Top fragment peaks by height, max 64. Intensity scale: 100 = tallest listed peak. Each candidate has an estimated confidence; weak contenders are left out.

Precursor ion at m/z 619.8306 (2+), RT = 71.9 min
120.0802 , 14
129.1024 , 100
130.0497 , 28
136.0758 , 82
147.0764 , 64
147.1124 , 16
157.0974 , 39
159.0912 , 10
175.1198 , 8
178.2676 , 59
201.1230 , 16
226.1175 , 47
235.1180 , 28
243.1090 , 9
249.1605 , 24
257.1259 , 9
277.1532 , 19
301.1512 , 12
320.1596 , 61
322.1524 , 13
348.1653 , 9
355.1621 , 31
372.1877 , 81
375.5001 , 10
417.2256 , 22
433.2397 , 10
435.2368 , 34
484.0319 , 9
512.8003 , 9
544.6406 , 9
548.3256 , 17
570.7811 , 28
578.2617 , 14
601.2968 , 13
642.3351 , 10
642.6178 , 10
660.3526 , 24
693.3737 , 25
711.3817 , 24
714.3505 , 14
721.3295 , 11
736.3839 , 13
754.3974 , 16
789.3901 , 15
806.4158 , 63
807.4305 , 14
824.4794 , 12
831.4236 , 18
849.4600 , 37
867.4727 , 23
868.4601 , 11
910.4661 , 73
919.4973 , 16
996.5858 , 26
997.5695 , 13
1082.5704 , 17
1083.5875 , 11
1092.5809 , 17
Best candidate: (+43.01)-IYLPHSLPQQ (confidence 0.85)
Modifications: carbamylation on the N-terminus
Elemental formula: C57H87N15O16
Theoretical neutral mass: 1237.6455 Da
Backbone bonds with an ion: 6 of 9
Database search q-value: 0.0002
Observed mass: 1237.647 Da
Order not shown by the fragments: P4-S6, P8-Q9
Ion assignments:
129.10,a1
130.05,y1-NH3
136.08,immonium Y
147.08,y1
157.10,b1
201.12,internal-SL
226.12,internal-PQ
235.12,internal-PH
249.16,internal-YL-CO
257.13,y2-H2O
277.15,internal-YL
320.16,b2
322.15,internal-PHS
355.16,y3-NH3
372.19,y3
433.24,b3
435.24,internal-LPHS
736.38,b6-H2O
754.40,b6
789.39,y7-NH3
806.42,y7
849.46,b7-H2O
867.47,b7
919.50,y8
1082.57,y9
1092.58,b9

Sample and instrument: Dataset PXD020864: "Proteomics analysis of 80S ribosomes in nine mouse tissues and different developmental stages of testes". The analysed material came from Mus musculus. Sample details: material: kidney; time: adult; extract: 80S ribosome (monosome) proteins. Protein cleavage by trypsin. Instrument: Orbitrap Fusion Lumos, HCD.